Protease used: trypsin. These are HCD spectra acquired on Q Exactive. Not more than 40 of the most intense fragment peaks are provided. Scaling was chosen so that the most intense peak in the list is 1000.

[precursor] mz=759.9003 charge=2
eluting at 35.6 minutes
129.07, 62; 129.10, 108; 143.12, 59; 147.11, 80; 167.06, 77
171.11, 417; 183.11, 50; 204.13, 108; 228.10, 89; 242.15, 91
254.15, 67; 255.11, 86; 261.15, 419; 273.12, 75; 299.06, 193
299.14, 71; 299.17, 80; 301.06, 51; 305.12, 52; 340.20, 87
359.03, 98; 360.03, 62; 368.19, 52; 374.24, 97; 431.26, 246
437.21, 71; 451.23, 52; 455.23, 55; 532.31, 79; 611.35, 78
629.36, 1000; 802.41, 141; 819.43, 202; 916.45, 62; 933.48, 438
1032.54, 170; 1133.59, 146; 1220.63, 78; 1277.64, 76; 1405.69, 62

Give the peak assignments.
147.11: y1 +K, 204.13: y2 +G, 261.15: y3 +G, 374.24: y4 +L, 431.26: y5 +G, 532.31: y6 +T, 629.36: y7 +P, 819.43: y8 +W[+3.9949], 933.48: y9 +N, 1032.54: y10 +V, 1133.59: y11 +T, 1220.63: y12 +S, 1277.64: y13 +G, 171.11: b2 +IG, 242.15: b3 +A, 299.17: b4 +G, 129.10: y1-H2O, 611.35: y7-H2O, 802.41: y8-NH3, 916.45: y9-NH3, 368.19: b5-H2O, 143.12: a2, 129.07: int. GA, 273.12: int. GAGS, 305.12: int. NW[+3.9949]

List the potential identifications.
IGAGSTVNW[+3.9949]PTGLGGK - 0.90

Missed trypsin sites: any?
No site was missed.

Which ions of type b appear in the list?
b2, b3 and b4.

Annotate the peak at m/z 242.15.
That's b3 at m/z 242.15, in other words the first 3 residues (IGA), charge 1+.

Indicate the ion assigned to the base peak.
The ion observed at m/z 629.36 is y7. It represents the last 7 residues (PTGLGGK), charge 1+.